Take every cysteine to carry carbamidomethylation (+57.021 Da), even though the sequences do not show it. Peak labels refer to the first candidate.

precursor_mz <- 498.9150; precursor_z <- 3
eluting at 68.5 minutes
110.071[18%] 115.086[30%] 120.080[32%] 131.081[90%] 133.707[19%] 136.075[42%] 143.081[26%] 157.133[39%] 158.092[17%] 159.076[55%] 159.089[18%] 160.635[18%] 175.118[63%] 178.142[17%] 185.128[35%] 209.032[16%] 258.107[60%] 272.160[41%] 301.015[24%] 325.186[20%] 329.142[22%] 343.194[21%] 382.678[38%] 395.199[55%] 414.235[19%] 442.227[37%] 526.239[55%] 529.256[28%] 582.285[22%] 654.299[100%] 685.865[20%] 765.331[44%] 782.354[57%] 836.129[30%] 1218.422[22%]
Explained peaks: 115.086 [internal-AA-CO], 131.081 [a2], 136.075 [immonium Y], 143.081 [internal-AA], 157.133 [internal-AL-CO], 158.092 [y1-NH3], 159.076 [b2], 175.118 [y1], 185.128 [internal-AL], 258.107 [internal-AAD], 272.160 [b3], 325.186 [b4-H2O], 329.142 [internal-AADA], 343.194 [b4], 395.199 [y3], 414.235 [b5], 526.239 [y4], 529.256 [b6], 582.285 [b7-H2O], 654.299 [y5], 765.331 [y6-NH3], 782.354 [y6]
Hits:
1) SALAADALQQMGYR (99%)
Molecular formula: C63H103N19O21S | Error: -4.3 ppm | Explained intensity: 75% | Bonds covered: 10 of 13 | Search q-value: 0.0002 | Organism: Nitrospira moscoviensis | Order taken from the database: S1-A2, A7-L8, G12-Y13

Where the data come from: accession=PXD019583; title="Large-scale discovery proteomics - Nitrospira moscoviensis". The analysed material came from Nitrospira moscoviensis. Sample details: run type: fraction series; strain: M-1; genome: NZ_CP011801.1; material: cells; medium: NOB mineral salts medium with nitrite; setting: membrane bioreactor, steady state; extract: soluble protein fraction, high pH reversed-phase fractionated; fraction: high pH fraction 5. Proteolysis: trypsin. The instrument was Q Exactive.